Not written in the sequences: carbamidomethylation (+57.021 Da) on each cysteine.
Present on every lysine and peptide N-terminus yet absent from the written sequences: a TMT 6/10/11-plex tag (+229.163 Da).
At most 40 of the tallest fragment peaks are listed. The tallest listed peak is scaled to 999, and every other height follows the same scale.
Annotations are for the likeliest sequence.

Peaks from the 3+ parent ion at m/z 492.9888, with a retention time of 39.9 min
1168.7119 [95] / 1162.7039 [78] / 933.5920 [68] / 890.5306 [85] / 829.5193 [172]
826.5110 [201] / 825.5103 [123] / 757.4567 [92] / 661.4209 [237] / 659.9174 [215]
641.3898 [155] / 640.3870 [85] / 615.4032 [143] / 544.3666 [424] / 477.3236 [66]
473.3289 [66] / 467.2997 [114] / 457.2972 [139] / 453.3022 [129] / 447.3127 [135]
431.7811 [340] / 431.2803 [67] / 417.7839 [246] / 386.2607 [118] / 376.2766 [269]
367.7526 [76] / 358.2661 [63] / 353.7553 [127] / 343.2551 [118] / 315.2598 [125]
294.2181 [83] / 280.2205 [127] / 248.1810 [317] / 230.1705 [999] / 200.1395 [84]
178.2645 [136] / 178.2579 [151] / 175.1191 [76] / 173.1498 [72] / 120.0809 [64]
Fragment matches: y(1) = 376.2766, y(2) = 447.3127, y(3) = 544.3666, y(4) = 615.4032, y(6) = 890.5306, b(1)^2+ = 294.2181, b(2)^2+ = 367.7526, b(3)^2+ = 431.7811, b(4) = 933.5920, b(4)^2+ = 467.2997, y(1)-18 = 358.2661, immonium F = 120.0809, intact tag = 230.1705
Call: KFQAPAK, 99%
PTMs: only the fixed ones
Formula: C61[13C]12H120N13[15N]3O15
Theoretical neutral mass: 1475.9433 Da
Matched intensity: 44%
Bond coverage: 6 of 6
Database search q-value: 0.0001
From protein: LIM domain and actin binding 1 (Lima1, G3HX69)
Location: 381-387
Taxon: Cricetulus griseus
Measured neutral mass: 1475.945 Da
Residues the ladder does not order: none

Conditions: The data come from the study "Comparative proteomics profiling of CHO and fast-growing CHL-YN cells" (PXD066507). This sample is of Cricetulus griseus origin. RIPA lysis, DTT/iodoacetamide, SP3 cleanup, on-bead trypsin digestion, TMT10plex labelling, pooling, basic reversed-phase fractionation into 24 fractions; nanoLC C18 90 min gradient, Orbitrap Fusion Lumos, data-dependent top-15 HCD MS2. Conditions of this sample: tmt channels: CHO-K1-IgG cells, CHL-YN-IgG cells, lung tissue (triplicates); fraction: 24. Proteolysis was carried out with trypsin. Mass spectrometer Orbitrap Fusion Lumos, fragmentation HCD.